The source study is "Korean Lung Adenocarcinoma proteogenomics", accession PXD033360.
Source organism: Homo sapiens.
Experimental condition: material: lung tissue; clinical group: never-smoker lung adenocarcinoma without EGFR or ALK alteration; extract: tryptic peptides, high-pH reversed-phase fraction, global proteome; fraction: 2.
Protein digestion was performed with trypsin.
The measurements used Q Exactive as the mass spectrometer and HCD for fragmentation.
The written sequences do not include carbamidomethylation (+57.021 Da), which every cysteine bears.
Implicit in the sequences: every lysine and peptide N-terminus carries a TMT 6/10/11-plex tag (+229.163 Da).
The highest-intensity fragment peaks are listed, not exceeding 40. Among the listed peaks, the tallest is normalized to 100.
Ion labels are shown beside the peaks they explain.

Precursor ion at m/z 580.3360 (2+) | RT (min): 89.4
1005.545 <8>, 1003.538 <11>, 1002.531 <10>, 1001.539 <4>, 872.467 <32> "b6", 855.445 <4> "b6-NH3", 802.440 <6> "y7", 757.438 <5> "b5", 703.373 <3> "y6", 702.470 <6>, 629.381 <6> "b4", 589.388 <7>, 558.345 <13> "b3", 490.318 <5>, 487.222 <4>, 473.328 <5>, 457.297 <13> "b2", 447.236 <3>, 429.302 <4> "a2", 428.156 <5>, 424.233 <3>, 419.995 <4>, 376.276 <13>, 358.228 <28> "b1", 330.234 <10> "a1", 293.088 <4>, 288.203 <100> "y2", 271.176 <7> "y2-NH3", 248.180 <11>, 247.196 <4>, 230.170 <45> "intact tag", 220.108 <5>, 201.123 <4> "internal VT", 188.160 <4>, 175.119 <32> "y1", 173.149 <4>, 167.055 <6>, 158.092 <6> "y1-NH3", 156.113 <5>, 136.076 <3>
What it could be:
1. QVTAQDIR (near certain, 99%)
PTMs: only the fixed ones
Intensity explained: 70%
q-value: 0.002
Protein match: Enhancer of filamentation 1 (NEDD9, Q14511)
Location: 766-773
Precursor neutral mass: 1158.657 Da